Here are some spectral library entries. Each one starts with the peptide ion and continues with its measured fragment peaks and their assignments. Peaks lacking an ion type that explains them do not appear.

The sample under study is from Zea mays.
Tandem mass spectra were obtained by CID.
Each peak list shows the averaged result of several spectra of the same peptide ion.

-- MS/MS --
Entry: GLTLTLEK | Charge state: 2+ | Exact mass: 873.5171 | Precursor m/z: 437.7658
m/z	intensidade %	atribuição
254.1465	5.59	b3-H2O
258.1380	10.21	y2-H2O
272.1578	7.88	b3
276.1463	10.42	y2
316.1806	11.65	TLT internal
326.1655	5.10	TLE-H2O internal
344.1714	5.67	TLE internal
389.2318	13.05	y3
428.7550	9.36	p-H2O++
468.2782	6.54	b5-H2O
472.2634	5.20	y4-H2O
490.2777	65.87	y4
603.3600	45.53	y5
704.4071	100.00	y6
ID confidence: very strong

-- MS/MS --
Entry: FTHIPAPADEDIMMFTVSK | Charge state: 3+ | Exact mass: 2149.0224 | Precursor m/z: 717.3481
m/z	intensidade %	atribuição
234.1480	7.82	y2
316.1061	8.26	ADE internal
434.2576	16.70	y4
475.7336	12.17	b9++
499.2555	10.50	b4
528.1814	30.37	PADED internal
581.3100	27.81	y5
597.7596	12.51	b11++
654.3013	26.03	b12++
667.3524	60.64	b6
712.3599	75.93	y6
719.8439	10.27	b13++
742.3272	23.17	y13++
835.4343	29.81	b8
843.3938	100.00	y7
950.4566	25.90	b9
956.4855	16.36	y8
1071.5001	19.04	y9
1194.5292	28.86	b11
ID confidence: very strong

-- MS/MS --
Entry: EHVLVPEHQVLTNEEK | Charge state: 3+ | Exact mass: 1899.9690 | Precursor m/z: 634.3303
m/z	intensidade %	atribuição
249.0937	18.70	b2-H2O
267.1022	34.25	b2
348.1605	15.81	b3-H2O
366.1703	22.27	b3
461.2423	19.04	b4-H2O
471.2383	16.96	b8++
479.2527	24.01	b4
492.2144	9.61	PEHQ internal
535.2652	17.45	b9++
535.7684	18.35	b9++ isotope
549.2732	17.93	y9++
560.3089	15.77	b5-H2O
578.3204	32.29	b5
584.7983	11.02	b10++
620.2766	17.29	y5
628.3170	100.00	p-H2O+++
653.8076	14.78	y11-NH3++
662.3195	90.54	y11++
711.8509	25.42	y12++
733.3615	32.54	y6
768.3950	49.49	y13++
804.4141	15.61	b7
813.4029	8.49	b14++
817.9274	61.53	y14++
832.4294	40.66	y7
960.4890	21.63	y8
ID confidence: very strong